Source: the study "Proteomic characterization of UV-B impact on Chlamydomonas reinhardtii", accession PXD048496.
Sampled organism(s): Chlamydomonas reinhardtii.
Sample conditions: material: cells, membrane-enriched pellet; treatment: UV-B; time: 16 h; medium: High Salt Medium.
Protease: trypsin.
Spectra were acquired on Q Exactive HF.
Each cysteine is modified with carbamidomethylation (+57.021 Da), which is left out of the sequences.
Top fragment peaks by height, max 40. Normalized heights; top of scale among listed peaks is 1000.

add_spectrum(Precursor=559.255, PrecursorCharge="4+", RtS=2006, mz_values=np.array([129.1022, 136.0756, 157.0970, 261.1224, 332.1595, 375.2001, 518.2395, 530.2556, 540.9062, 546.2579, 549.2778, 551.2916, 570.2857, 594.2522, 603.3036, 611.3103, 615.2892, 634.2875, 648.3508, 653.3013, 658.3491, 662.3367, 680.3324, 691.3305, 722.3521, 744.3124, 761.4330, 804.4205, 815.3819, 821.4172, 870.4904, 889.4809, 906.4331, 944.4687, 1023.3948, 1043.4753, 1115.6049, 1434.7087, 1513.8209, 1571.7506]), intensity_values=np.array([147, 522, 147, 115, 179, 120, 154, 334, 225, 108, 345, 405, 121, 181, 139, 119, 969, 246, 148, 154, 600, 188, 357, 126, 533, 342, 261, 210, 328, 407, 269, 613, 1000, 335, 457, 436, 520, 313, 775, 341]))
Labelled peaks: y5 at 594.2522; y6 +K at 722.3521; y7 +V at 821.4172; y1-H2O at 129.1022; y5-CH4SO at 530.2556; y6-CH4SO at 658.3491; y12-CH4SO at 1434.7087; imm. Y at 136.0756
Likeliest peptide: YNSSFHCFQEIVKNEGM(+15.99)K (prob. 0.60); other (prob. 0.40)
Neutral mass: 2232.991 Da